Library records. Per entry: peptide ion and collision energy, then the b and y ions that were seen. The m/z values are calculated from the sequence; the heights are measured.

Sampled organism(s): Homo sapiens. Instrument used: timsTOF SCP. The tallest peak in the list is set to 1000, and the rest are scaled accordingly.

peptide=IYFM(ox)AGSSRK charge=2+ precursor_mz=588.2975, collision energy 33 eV
mz:277.155 ab:276 [b2] / mz:424.223 ab:905 [b3] / mz:477.278 ab:939 [y4] / mz:534.299 ab:828 [y5] / mz:571.258 ab:414 [b4] / mz:605.337 ab:638 [y6] / mz:642.296 ab:181 [b5] / mz:752.372 ab:1000 [y7]
mz:899.440 ab:422 [y8] / mz:1062.504 ab:448 [y9]

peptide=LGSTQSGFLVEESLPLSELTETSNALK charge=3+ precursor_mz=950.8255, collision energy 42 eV
mz:331.234 ab:705 [y3] / mz:445.277 ab:667 [y4] / mz:487.251 ab:447 [b5] / mz:532.309 ab:758 [y5] / mz:574.283 ab:189 [b6] / mz:633.357 ab:432 [y6] / mz:653.348 ab:621 [y12 2+] / mz:701.875 ab:765 [y13 2+]
mz:758.417 ab:689 [y14 2+] / mz:762.399 ab:1000 [y7] / mz:778.373 ab:508 [b8] / mz:801.933 ab:705 [y15 2+] / mz:863.447 ab:432 [y8] / mz:891.457 ab:606 [b9] / mz:976.531 ab:705 [y9] / mz:990.525 ab:364 [b10]
mz:1105.573 ab:530 [y10] / mz:1119.568 ab:227 [b11] / mz:1192.606 ab:394 [y11] / mz:1335.643 ab:432 [b13] / mz:1402.742 ab:530 [y13] / mz:1448.727 ab:379 [b14]

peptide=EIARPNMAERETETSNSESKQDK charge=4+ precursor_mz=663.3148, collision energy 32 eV
mz:303.166 ab:704 [y5 2+] / mz:390.198 ab:659 [y3] / mz:411.204 ab:704 [y7 2+] / mz:511.741 ab:1000 [y9 2+] / mz:518.293 ab:533 [y4] / mz:605.325 ab:407 [y5] / mz:626.786 ab:622 [y11 2+] / mz:734.368 ab:333 [y6]
mz:764.365 ab:444 [b13 2+] / mz:814.888 ab:867 [b14 2+] / mz:821.400 ab:652 [y7] / mz:858.404 ab:696 [b15 2+] / mz:915.426 ab:800 [b16 2+] / mz:935.443 ab:444 [y8] / mz:958.942 ab:578 [b17 2+] / mz:1023.463 ab:533 [b18 2+]

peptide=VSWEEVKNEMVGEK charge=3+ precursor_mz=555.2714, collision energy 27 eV
mz:276.155 ab:334 [y2] / mz:333.177 ab:383 [y3] / mz:432.245 ab:265 [y4] / mz:467.737 ab:293 [y8 2+] / mz:486.743 ab:171 [b8 2+] / mz:517.271 ab:533 [y9 2+] / mz:563.286 ab:136 [y5] / mz:581.792 ab:390 [y10 2+]
mz:631.272 ab:195 [b5] / mz:646.314 ab:477 [y11 2+] / mz:692.328 ab:216 [y6] / mz:739.353 ab:690 [y12 2+] / mz:782.869 ab:1000 [y13 2+] / mz:806.371 ab:160 [y7] / mz:934.466 ab:408 [y8] / mz:1033.535 ab:219 [y9]
mz:1162.577 ab:185 [y10]

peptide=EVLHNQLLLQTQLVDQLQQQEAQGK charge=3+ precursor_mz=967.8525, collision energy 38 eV
mz:332.193 ab:447 [y3] / mz:403.230 ab:674 [y4] / mz:474.269 ab:915 [b8 2+] / mz:479.261 ab:589 [b4] / mz:515.270 ab:730 [y9 2+] / mz:532.273 ab:823 [y5] / mz:594.840 ab:652 [b10 2+] / mz:645.364 ab:575 [b11 2+]
mz:660.331 ab:674 [y6] / mz:686.347 ab:943 [y12 2+] / mz:709.394 ab:652 [b12 2+] / mz:721.363 ab:730 [b6] / mz:742.889 ab:496 [y13 2+] / mz:765.936 ab:532 [b13 2+] / mz:788.390 ab:815 [y7] / mz:806.918 ab:709 [y14 2+]
mz:815.470 ab:447 [b14 2+] / mz:834.447 ab:617 [b7] / mz:857.442 ab:1000 [y15 2+] / mz:872.983 ab:809 [b15 2+] / mz:916.448 ab:567 [y8] / mz:947.531 ab:603 [b8] / mz:978.013 ab:794 [y17 2+] / mz:993.555 ab:986 [b17 2+]
mz:1029.532 ab:582 [y9] / mz:1034.555 ab:503 [y18 2+] / mz:1057.584 ab:724 [b18 2+] / mz:1060.615 ab:354 [b9] / mz:1121.613 ab:291 [b19 2+] / mz:1185.642 ab:142 [b20 2+] / mz:1188.674 ab:135 [b10] / mz:1250.164 ab:780 [b21 2+]
mz:1272.618 ab:603 [y11]

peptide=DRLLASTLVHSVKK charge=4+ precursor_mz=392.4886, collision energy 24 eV
mz:272.135 ab:498 [b2] / mz:385.219 ab:1000 [b3] / mz:456.287 ab:982 [y8 2+] / mz:461.308 ab:539 [y4] / mz:498.303 ab:347 [b4] / mz:499.803 ab:612 [y9 2+] / mz:535.322 ab:375 [y10 2+] / mz:569.341 ab:370 [b5]
mz:598.367 ab:333 [y5] / mz:656.373 ab:457 [b6] / mz:697.436 ab:621 [y6] / mz:810.520 ab:292 [y7]

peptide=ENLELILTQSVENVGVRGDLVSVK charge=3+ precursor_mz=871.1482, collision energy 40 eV
mz:244.093 ab:359 [b2] / mz:333.213 ab:629 [y3] / mz:357.177 ab:701 [b3] / mz:432.282 ab:375 [y4] / mz:486.219 ab:988 [b4] / mz:545.366 ab:462 [y5] / mz:564.840 ab:311 [y11 2+] / mz:599.304 ab:371 [b5]
mz:621.862 ab:183 [y12 2+] / mz:686.383 ab:378 [y13 2+] / mz:712.388 ab:518 [b6] / mz:735.917 ab:88 [y14 2+] / mz:779.433 ab:566 [y15 2+] / mz:825.472 ab:207 [b7] / mz:843.463 ab:745 [y16 2+] / mz:873.515 ab:518 [y8]
mz:893.987 ab:856 [y17 2+] / mz:926.519 ab:363 [b8] / mz:950.529 ab:1000 [y18 2+] / mz:1007.071 ab:430 [y19 2+] / mz:1063.613 ab:291 [y20 2+] / mz:1128.134 ab:319 [y21 2+] / mz:1128.674 ab:211 [y11] / mz:1184.676 ab:199 [y22 2+]
mz:1233.166 ab:36 [b23 2+]

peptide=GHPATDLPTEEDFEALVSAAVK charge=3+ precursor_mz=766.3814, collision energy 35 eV
mz:687.440 ab:840 [y7] / mz:692.336 ab:724 [b7] / mz:758.477 ab:660 [y8] / mz:803.404 ab:1000 [y15 2+] / mz:887.520 ab:521 [y9] / mz:890.437 ab:96 [b9] / mz:1148.522 ab:394 [b11]